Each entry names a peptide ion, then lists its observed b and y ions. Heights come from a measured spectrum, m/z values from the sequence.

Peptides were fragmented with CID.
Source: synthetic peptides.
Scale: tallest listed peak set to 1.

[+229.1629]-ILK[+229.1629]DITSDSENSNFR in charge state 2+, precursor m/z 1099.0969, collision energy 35
343.254/0.030 b1
436.230/0.010 y3
456.338/0.030 b2
523.262/0.030 y4
615.397/0.010 b7 2+
637.305/0.180 y5
672.911/0.070 b8 2+
766.348/0.040 y6
780.948/0.020 b10 2+
813.596/0.140 b3
837.969/0.050 b11 2+
853.380/1.000 y7
871.431/0.050 y13 2+
881.485/0.050 b12 2+
927.973/0.150 y14 2+
928.623/0.820 b4
938.507/0.100 b13 2+
968.407/0.090 y8
1012.041/0.090 b14 2+
1041.707/0.110 b5
1055.439/0.270 y9
1142.755/0.060 b6
1156.487/0.120 y10
1229.787/0.040 b7
1269.571/0.540 y11
1344.814/0.720 b8
1384.598/0.170 y12
1431.846/0.020 b9
1560.889/0.080 b10
1674.931/0.030 b11
1741.855/0.040 y13
1854.939/0.050 y14

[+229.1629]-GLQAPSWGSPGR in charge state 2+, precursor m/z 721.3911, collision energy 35
287.192/0.230 b1
329.193/0.120 y3
330.167/0.060 y6 2+
373.683/0.030 y7 2+
400.276/0.320 b2
416.225/0.190 y4
457.728/0.020 y9 2+
473.247/0.130 y5
528.334/0.850 b3
599.371/0.710 b4
659.326/0.080 y6
696.424/0.040 b5
746.358/0.050 y7
783.456/0.200 b6
843.411/1.000 y8
914.448/0.520 y9
969.536/0.140 b7
1026.557/0.210 b8
1042.506/0.270 y10
1113.589/0.420 b9
1155.591/0.120 y11
1267.663/0.130 b11

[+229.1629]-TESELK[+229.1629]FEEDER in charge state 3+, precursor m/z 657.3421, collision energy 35
304.162/0.406 y2
547.292/0.031 b3
548.231/0.031 y4
573.842/0.062 b6 2+
647.376/0.094 b7 2+
676.335/0.062 b4
711.898/0.094 b8 2+
712.367/0.062 y9 2+
755.883/0.031 y10 2+
776.419/0.125 b9 2+
824.342/0.031 y6
833.932/1.000 b10 2+
898.454/0.219 b11 2+

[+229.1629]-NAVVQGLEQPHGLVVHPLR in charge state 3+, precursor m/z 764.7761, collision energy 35
288.203/0.010 y2
344.213/0.080 b1
385.256/0.390 y3
415.250/0.180 b2
417.271/0.040 y7 2+
445.782/0.040 y8 2+
514.319/0.670 b3
522.315/0.460 y4
562.838/0.410 y10 2+
613.387/0.430 b4
621.383/0.370 y5
626.867/0.050 y11 2+
691.389/0.100 y12 2+
701.886/0.430 b11 2+
720.452/0.500 y6
730.396/0.460 b12 2+
741.446/0.410 b5
776.441/0.050 y14 2+
786.938/0.500 b13 2+
798.467/0.550 b6
833.536/0.260 y7
836.473/0.640 b14 2+
840.471/0.030 y15 2+
886.007/0.670 b15 2+
890.557/1.000 y8
911.551/0.310 b7
939.539/0.100 y17 2+
954.536/0.570 b16 2+
975.058/0.120 y18 2+
1003.063/0.030 b17 2+
1027.616/0.320 y9
1040.594/0.580 b8
1059.605/0.400 b18 2+
1124.669/0.850 y10
1168.652/0.760 b9
1252.727/0.070 y11
1381.770/0.040 y12
1402.764/0.020 b11

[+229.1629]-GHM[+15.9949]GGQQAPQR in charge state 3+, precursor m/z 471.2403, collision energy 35
175.119/0.188 y1
200.619/0.062 y3 2+
212.629/0.062 b2 2+
286.147/0.375 b3 2+
314.657/0.312 b4 2+
343.168/0.312 b5 2+
392.707/0.438 y7 2+
400.230/1.000 y3
407.197/0.750 b6 2+
424.251/1.000 b2
494.735/0.312 y9 2+
506.745/0.812 b8 2+
571.286/0.062 b3
599.326/0.625 y5
619.301/0.125 b10 2+
628.307/0.062 b4
685.329/0.125 b5
727.385/0.188 y6
784.406/0.125 y7
841.427/0.188 y8

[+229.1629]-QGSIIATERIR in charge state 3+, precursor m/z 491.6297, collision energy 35
175.119/0.220 y1
222.656/0.264 y3 2+
287.177/0.022 y4 2+
288.203/0.099 y2
337.701/0.055 y5 2+
358.229/0.077 b1
373.219/0.121 y6 2+
415.250/0.044 b2
429.761/0.110 y7 2+
444.304/0.066 y3
502.282/0.341 b3
529.819/0.022 y9 2+
558.330/0.242 y10 2+
573.347/0.066 y4
593.343/0.659 b9 2+
615.366/1.000 b4
649.885/0.593 b10 2+
674.394/0.165 y5
728.450/0.703 b5
745.432/0.187 y6
799.488/0.088 b6
858.516/0.033 y7
900.535/0.022 b7
1029.578/0.099 b8

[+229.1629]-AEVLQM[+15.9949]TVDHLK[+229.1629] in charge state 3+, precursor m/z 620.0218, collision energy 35
313.713/0.375 y3 2+
371.226/0.250 y4 2+
376.276/1.000 y1
471.285/0.125 y6 2+
489.360/0.750 y2
529.318/0.250 b3
608.831/0.125 y8 2+
626.419/0.375 y3
642.402/0.250 b4
685.353/0.500 b10 2+
741.446/0.875 y4
770.461/0.375 b5
1232.639/0.125 b9

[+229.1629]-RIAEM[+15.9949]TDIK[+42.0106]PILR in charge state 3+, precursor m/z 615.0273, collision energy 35
175.119/0.020 y1
193.639/0.030 b1 2+
249.674/0.040 y4 2+
250.181/0.010 b2 2+
285.700/0.030 b3 2+
288.203/0.030 y2
334.726/0.050 y5 2+
350.221/0.270 b4 2+
386.271/0.020 b1
391.268/0.060 y6 2+
401.287/0.020 y3
423.739/0.050 b5 2+
474.263/0.030 b6 2+
498.340/0.520 y4
499.355/1.000 b2
531.776/0.460 b7 2+
570.393/0.030 b3
572.823/0.040 y9 2+
588.318/0.360 b8 2+
668.445/0.260 y5
672.863/0.010 y11 2+
673.371/0.450 b9 2+
699.435/0.050 b4
721.897/0.050 b10 2+
778.439/0.160 b11 2+
781.529/0.630 y6
834.981/0.110 b12 2+
846.471/0.050 b5
896.556/0.130 y7
997.604/0.070 y8
1062.545/0.020 b7
1144.639/0.020 y9
1175.629/0.040 b8
1345.735/0.020 b9

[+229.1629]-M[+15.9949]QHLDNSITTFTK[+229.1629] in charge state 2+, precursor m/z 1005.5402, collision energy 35
376.276/0.233 y1
377.206/0.089 b1
477.323/0.167 y2
492.742/0.011 b6 2+
505.264/0.067 b2
624.392/0.200 y3
642.323/0.089 b3
643.324/0.022 b9 2+
684.882/0.011 y10 2+
693.848/0.011 b10 2+
725.440/0.156 y4
753.412/0.033 y11 2+
755.407/0.100 b4
817.441/0.022 y12 2+
817.906/0.044 b12 2+
826.487/0.389 y5
870.434/0.500 b5
939.571/0.167 y6
984.477/0.100 b6
1026.603/0.189 y7
1071.509/0.033 b7
1140.646/1.000 y8
1184.593/0.056 b8
1255.673/0.333 y9
1285.641/0.033 b9
1368.757/0.233 y10
1386.688/0.022 b10
1505.816/0.156 y11
1533.757/0.033 b11
1633.875/0.133 y12
1634.805/0.122 b12

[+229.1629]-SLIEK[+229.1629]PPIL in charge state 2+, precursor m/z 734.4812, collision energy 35
317.202/0.090 b1
342.239/0.020 y3
430.286/0.160 b2
439.292/0.390 y4
515.339/0.450 b5 2+
543.370/0.180 b3
563.865/0.160 b6 2+
612.392/0.030 b7 2+
668.934/1.000 b8 2+
672.413/0.280 b4
796.549/0.230 y5
925.592/0.200 y6
1029.671/0.450 b5
1038.676/0.170 y7
1151.760/0.090 y8

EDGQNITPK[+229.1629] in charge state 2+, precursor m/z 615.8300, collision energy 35
376.276/0.110 y1
430.157/0.030 b4
473.328/0.950 y2
493.795/0.030 y7 2+
544.200/0.060 b5
551.309/0.020 y8 2+
574.376/1.000 y3
657.284/0.210 b6
687.460/0.120 y4
758.332/0.200 b7
801.503/0.110 y5
855.384/0.010 b8

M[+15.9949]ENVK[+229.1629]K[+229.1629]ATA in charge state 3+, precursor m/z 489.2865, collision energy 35
191.103/0.158 y2
262.140/0.070 y3
277.085/0.158 b2
391.128/0.123 b3
424.231/0.456 b5 2+
538.366/0.316 y6 2+
595.387/0.913 y7 2+
602.860/0.895 b6 2+
619.398/0.368 y4
638.378/1.000 b7 2+
659.908/0.140 y8 2+

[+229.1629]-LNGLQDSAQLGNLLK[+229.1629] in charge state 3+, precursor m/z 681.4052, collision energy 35
343.254/0.032 b1
376.276/0.709 y1
443.800/0.032 y6 2+
489.360/1.000 y2
507.829/0.032 y7 2+
602.444/0.129 y3
627.403/0.065 b4
716.487/0.161 y4
755.461/0.097 b5
773.508/0.322 y5
793.459/0.065 y13 2+
850.481/0.032 y14 2+
870.488/0.065 b6
886.592/0.032 y6
957.520/0.032 b7
1028.557/0.065 b8
1156.616/0.065 b9